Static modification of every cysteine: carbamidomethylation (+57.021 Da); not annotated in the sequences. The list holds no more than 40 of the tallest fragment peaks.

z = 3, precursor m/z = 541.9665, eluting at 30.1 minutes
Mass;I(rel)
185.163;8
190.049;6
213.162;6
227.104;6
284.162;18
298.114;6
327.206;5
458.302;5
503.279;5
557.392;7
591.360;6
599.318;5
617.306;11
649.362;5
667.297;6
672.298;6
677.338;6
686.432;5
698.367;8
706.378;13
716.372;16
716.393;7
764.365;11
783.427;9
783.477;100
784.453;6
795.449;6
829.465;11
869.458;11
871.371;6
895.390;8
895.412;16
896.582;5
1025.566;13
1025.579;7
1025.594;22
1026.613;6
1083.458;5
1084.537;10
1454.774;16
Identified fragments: 716.372: y6, 706.378: y13^2, 829.465: y7, 617.306: y5, 185.163: a2, 698.367: y6-H2O, 1025.579: y9, 213.162: b2, 795.449: b8, 649.362: y12^2, 599.318: b6, 327.206: b3
Best hit: VLNNSAPVIVDFHAK, 90%
PTMs: none | Chemical formula: C74H118N20O21 | Order taken from the database: V1-L2, N4-A6, P7-V8, D11-K15

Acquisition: Source species: Schistosoma haematobium. Sample conditions: strain: Egyptian strain. Proteins were cut into peptides with trypsin. The mass spectrometer used for acquisition was TripleTOF 5600.